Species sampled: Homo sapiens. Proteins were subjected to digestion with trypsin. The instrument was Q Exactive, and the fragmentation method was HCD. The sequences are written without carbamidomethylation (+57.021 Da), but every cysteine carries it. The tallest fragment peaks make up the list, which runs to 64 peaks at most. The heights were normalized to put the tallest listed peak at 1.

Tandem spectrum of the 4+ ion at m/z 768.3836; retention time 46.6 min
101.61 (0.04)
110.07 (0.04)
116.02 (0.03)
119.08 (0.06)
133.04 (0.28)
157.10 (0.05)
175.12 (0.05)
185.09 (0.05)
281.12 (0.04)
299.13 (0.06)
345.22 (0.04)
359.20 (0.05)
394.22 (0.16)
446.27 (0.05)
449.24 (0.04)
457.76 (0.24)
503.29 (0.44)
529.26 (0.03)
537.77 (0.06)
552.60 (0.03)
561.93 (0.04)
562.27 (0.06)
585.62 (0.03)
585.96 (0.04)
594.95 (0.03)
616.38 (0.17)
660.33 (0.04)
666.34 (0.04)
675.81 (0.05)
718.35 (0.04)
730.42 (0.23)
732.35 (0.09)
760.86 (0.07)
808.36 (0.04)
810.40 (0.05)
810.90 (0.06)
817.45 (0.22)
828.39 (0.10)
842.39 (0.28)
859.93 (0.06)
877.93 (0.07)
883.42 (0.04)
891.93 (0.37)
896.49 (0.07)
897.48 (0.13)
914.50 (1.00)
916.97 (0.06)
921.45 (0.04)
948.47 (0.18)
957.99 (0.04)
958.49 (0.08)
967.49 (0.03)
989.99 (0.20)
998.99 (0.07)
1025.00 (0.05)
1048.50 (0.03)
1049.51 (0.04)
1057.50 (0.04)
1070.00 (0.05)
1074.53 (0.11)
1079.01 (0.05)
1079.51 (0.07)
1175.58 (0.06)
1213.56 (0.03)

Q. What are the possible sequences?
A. KAGHPFM[Oxidation]WNQHLGYVLTCPSNLGTGLR (confidence 99%)

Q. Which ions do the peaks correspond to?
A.
914.50: y9
503.29: y5
891.93: b15^2
133.04: imm C(cam)
842.39: b14^2
457.76: y9^2
730.42: y7
817.45: y8
989.99: b17-18^2
948.47: b16^2
616.38: y6
394.22: b4
897.48: y9-17
1074.53: y10
732.35: b12^2
896.49: y9-18
760.86: b13^2
998.99: b17^2
1079.51: b18^2 13C
537.77: y10^2
299.13: int. PSN
1175.58: y11
562.27: b14^3 13C
675.81: b11^2
157.10: int. PS-28
185.09: int. PS
446.27: y4
175.12: y1
1079.01: b18^2
1070.00: b18-18^2
110.07: imm H
449.24: y9-17^2
281.12: int. PSN-18
345.22: y3
666.34: b17^3
561.93: b14^3
883.42: b15-17^2
1057.50: y10-17
1213.56: b10
594.95: b15^3
529.26: y10-17^2